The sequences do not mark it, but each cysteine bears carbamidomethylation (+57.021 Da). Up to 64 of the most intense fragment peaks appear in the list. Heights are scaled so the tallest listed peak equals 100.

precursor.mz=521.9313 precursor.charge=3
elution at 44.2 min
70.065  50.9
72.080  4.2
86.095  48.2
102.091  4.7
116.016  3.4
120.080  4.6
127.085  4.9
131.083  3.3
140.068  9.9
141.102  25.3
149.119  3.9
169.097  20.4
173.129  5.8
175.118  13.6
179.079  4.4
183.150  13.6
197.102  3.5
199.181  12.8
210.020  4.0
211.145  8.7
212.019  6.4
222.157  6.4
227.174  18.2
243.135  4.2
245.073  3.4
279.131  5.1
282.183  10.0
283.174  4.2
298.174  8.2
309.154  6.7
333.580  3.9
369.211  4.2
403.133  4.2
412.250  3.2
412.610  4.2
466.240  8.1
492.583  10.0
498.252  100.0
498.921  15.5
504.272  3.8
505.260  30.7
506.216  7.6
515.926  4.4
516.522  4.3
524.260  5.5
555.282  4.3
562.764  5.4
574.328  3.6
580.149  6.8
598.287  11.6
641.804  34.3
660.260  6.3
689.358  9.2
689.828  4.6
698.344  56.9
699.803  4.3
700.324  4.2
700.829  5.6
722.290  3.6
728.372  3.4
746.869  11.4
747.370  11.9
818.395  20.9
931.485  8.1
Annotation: y1 +R 175.12, y8(2+) 505.26, y9(2+) +D 562.76, y10(2+) +A 598.29, y11(2+) +S 641.80, y12(2+) +L 698.34, y13(2+) +P 746.87, y13(3+) 498.25, b2 +AP 169.10, b3 +L 282.18, b4 +S 369.21, b6 +AD 555.28, y12-NH3(2+) 689.83, a2 141.10, precursor-H2O(3+) 515.93, int PL-CO 183.15, int PL 211.15, int PLS 298.17, Imm-P 70.07, Imm-L/I 86.10, y13(2+) isotope 747.37
Best candidate: APLSADLREEYGSR
Estimated probability: 0.99
Chemical formula: C66H106N20O24 | Calculated mass: 1562.7689 Da | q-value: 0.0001 | Organism: Haloferax mediterranei | Observed mass: 1562.772 Da

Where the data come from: The sample comes from Haloferax mediterranei ATCC 33500. Sample conditions: strain: R-4 (ATCC 33500); material: membrane fraction (detergent micelles); genotype: wild type; treatment: anaerobic with 50 mM nitrate (denitrifying); time: 6 days anaerobic incubation; medium: 20% salt water with 0.5% yeast extract; extract: Triton X-100 solubilised membrane proteins; method: reversed-phase peptide LC, positive ESI QTOF, Auto MS/MS. Protease: trypsin. Acquired with CID fragmentation.